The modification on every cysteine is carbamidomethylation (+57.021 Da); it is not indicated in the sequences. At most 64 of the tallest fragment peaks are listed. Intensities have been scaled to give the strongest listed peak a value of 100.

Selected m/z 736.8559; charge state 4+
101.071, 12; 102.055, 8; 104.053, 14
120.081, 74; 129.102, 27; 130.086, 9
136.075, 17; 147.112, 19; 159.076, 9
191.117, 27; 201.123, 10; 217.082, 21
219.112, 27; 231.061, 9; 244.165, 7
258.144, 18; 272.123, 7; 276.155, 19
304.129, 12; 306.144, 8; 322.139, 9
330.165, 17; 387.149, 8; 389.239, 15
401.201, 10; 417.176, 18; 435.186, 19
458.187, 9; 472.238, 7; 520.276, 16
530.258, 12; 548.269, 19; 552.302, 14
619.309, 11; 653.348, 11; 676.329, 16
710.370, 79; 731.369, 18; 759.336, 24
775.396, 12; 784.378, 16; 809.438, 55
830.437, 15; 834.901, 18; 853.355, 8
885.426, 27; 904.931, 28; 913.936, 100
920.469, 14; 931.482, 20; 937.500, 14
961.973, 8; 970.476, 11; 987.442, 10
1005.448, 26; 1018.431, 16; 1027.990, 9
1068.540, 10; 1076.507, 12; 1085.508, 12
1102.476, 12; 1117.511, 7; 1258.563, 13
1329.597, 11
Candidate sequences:
* FASEIAGVDDLGTTGRGNDMQVGTYIEK | 99%
Modifications: none; Formula: C125H198N34O46S; Calculated mass: 2943.3920 Da; Protein: NADH-ubiquinone oxidoreductase 75 kDa subunit, mitochondrial (NDUFS1, P28331); Protein positions: 185-212; Neutral mass: 2943.394 Da
What each peak is:
- imm. Q, 101.071
- imm. E, 102.055
- imm. M, 104.053
- imm. F, 120.081
- y1-H2O+, 129.102
- y1-NH3+, 130.086
- imm. Y, 136.075
- y1+, 147.112
- int(AS), 159.076
- a2+, 191.117
- int(SE), 217.082
- b2+, 219.112
- int(DD), 231.061
- y2-H2O+, 258.144
- int(GVD), 272.123
- y2+, 276.155
- int(GTY-H2O), 304.129
- b3+, 306.144
- int(GTY), 322.139
- int(SEI), 330.165
- int(GVDD), 387.149
- y3+, 389.239
- int(ASEI), 401.201
- b4-H2O+, 417.176
- b4+, 435.186
- a5+, 520.276
- b5-H2O+, 530.258
- b5+, 548.269
- y4+, 552.302
- b6+, 619.309
- y5+, 653.348
- b7+, 676.329
- y6+, 710.370
- b8+, 775.396
- y14++, 784.378
- y7+, 809.438
- y15++, 834.901
- y16++, 885.426
- y17-H2O++, 904.931
- y17++, 913.936
- y8-NH3+, 920.469
- y8+, 937.500
- y18-NH3++, 961.973
- y18++, 970.476
- b10-H2O+, 987.442
- b10+, 1005.448
- y19++, 1027.990
- y9+, 1068.540
- y20-H2O++, 1076.507
- y20++, 1085.508

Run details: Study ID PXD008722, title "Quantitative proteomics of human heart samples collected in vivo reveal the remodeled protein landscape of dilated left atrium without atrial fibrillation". The sample analysed here came from Homo sapiens. Conditions of this sample: material: right atrium biopsy; clinical group: mitral valve regurgitation; fraction: 12. Digested with trypsin. Peptides were fragmented with HCD and the spectra were recorded on Q Exactive.